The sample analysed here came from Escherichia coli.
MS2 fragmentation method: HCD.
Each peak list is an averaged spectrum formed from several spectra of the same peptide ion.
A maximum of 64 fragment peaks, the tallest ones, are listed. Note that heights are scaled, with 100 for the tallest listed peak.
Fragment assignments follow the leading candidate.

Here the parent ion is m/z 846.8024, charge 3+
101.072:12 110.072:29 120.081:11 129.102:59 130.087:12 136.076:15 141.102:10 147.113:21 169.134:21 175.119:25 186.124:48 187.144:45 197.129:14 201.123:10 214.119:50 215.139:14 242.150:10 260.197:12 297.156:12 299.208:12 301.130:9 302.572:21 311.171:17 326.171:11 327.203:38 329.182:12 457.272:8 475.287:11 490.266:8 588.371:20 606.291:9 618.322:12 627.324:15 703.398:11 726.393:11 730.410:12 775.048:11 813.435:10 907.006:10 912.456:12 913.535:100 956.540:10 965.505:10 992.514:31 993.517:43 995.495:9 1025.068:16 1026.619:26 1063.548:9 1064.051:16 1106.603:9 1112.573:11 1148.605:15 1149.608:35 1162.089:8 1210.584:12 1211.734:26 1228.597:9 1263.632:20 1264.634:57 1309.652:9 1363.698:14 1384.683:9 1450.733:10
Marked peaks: {"147.11": "y1", "260.20": "y2", "475.29": "y4", "588.37": "y5", "703.40": "y6", "913.54": "y8", "457.27": "y8^2+", "1026.62": "y9", "1211.73": "y11", "907.01": "y17^2+", "956.54": "y18^2+", "1025.07": "y19^2+", "1106.60": "y20^2+", "214.12": "b2", "327.20": "b3", "490.27": "b4", "627.32": "b5", "726.39": "b6", "912.46": "b8", "1228.60": "b11", "1384.68": "b13", "813.44": "b15^2+", "129.10": "y1-18", "130.09": "y1-17", "995.50": "b9-18", "1210.58": "b11-18", "606.29": "b11-17^2+", "1309.65": "b12-18", "186.12": "a2", "299.21": "a3", "201.12": "internal LS", "242.15": "internal QL", "301.13": "internal YH", "311.17": "internal LSQ-18", "326.17": "internal PID", "329.18": "internal LSQ", "101.07": "immonium Q", "110.07": "immonium H", "136.08": "immonium Y"}
Sequence: (carb)-GIIYHVDATQSVGKLPIDLSQLK - 99%
Modified residues: carbamylation on the N-terminus
Elemental formula: C114H188N30O35
Cleavages seen: 16 of 22
From protein: Cysteine desulfurase IscS (iscS, P0A6B7)
Residues: 174-196
Protein's organism: Escherichia coli